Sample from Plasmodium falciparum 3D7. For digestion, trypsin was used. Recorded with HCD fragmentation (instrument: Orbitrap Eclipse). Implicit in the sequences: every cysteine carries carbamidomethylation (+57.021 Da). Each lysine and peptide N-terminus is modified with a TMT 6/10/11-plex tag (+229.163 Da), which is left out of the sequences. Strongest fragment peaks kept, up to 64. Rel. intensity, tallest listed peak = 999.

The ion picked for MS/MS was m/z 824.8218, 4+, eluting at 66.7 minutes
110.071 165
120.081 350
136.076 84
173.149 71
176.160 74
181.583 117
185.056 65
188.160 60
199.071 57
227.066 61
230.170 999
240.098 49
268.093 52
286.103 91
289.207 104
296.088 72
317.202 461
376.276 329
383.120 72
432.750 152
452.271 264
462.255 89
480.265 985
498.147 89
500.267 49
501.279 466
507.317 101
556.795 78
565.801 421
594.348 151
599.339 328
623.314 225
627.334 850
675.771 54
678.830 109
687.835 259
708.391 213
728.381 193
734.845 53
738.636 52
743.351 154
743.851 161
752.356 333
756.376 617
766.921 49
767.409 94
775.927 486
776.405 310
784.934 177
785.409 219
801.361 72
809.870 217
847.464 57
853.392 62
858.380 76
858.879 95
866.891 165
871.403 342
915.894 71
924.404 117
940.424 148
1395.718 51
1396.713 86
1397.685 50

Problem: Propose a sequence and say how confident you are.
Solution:
#1 SYFEDS(ph)ES(ph)DDNDEEDEHRNSMK [almost certain]

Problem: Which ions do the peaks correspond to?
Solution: y1 (376.276) | y2 (507.317) | y3 (594.348) | y4 (708.391) | y5++ (432.750) | y6++ (501.279) | y7++ (565.801) | y8++ (623.314) | y9++ (687.835) | y10++ (752.356) | y11++ (809.870) | y12++ (866.891) | y13++ (924.404) | b1 (317.202) | b2 (480.265) | b3 (627.334) | b4 (756.376) | b5 (871.403) | y5-NH3 (847.464) | y7-H2O++ (556.795) | y9-H2O++ (678.830) | y10-H2O++ (743.351) | y11-NH3++ (801.361) | y12-NH3++ (858.380) | y13-NH3++ (915.894) | b2-H2O (462.255) | b5-H2O (853.392) | b6-H3PO4 (940.424) | a1 (289.207) | a2 (452.271) | a3 (599.339) | a4 (728.381) | imm. H (110.071) | imm. F (120.081) | imm. Y (136.076) | cleaved tag (230.170) | y10-H2O++ iso1 (743.851) | y12-NH3++ iso1 (858.879)

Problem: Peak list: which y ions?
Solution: y1, y2, y3, y4, y5, y6, y7, y8, y9, y10, y11, y12 and y13.